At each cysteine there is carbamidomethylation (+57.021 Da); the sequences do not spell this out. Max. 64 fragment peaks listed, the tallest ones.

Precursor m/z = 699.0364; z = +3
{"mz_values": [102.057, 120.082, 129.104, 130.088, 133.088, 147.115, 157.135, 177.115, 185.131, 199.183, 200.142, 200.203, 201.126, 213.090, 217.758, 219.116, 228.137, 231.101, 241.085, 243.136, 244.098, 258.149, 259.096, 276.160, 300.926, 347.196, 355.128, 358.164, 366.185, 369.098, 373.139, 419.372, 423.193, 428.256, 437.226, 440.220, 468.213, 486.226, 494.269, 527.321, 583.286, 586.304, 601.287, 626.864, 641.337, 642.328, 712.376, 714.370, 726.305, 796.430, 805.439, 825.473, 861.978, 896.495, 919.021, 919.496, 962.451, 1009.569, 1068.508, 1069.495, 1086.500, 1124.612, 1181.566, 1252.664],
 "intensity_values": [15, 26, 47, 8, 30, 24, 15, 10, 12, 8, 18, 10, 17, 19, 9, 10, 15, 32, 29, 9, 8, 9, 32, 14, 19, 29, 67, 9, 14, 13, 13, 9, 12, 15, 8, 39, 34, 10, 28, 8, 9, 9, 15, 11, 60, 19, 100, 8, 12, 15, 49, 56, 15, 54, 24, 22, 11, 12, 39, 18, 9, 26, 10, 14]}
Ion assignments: [(147.115, "y1+ +K"), (276.160, "y2+ +E"), (347.196, "y3+ +A"), (494.269, "y4+ +F"), (641.337, "y5+ +F"), (712.376, "y6+ +A"), (896.495, "y8+ +AI"), (1009.569, "y9+ +I"), (1124.612, "y10+ +D"), (626.864, "y11++ +K"), (805.439, "y14++ +EEV"), (861.978, "y15++ +I"), (259.096, "b2+ +EE"), (373.139, "b3+ +N"), (486.226, "b4+ +I"), (1086.500, "b9+"), (129.104, "y1-H2O+"), (130.088, "y1-NH3+"), (258.149, "y2-H2O+"), (796.430, "y14-H2O++"), (241.085, "b2-H2O+"), (355.128, "b3-H2O+"), (468.213, "b4-H2O+"), (726.305, "b6-H2O+"), (1068.508, "b9-H2O+"), (1069.495, "b9-NH3+"), (1181.566, "b10-H2O+"), (102.057, "a1+"), (231.101, "a2+"), (157.135, "internal-IA-CO"), (185.131, "internal-IA"), (200.142, "internal-NI-CO"), (219.116, "internal-AF"), (228.137, "internal-NI"), (243.136, "internal-IE"), (358.164, "internal-EEV"), (366.185, "internal-AFF"), (428.256, "internal-KDIA"), (437.226, "internal-AFFA"), (120.082, "F immonium")]
Suggested sequence: EENIEEVKDIAIAFFAEK
Confidence in the match: secure
Theoretical neutral mass: 2094.0521 Da
Mass error: +16.8 ppm
Matched intensity: 71%
Cleavages seen: 13 of 17
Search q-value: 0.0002
Neutral mass: 2094.087 Da

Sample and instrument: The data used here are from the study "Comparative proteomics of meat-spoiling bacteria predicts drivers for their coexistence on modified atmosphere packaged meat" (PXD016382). Sample conditions: material: bacterial cells; medium: meat simulation medium; time: exponential growth phase. The peptides come from proteins digested with trypsin. MS/MS on Q Exactive HF-X, fragmentation by HCD.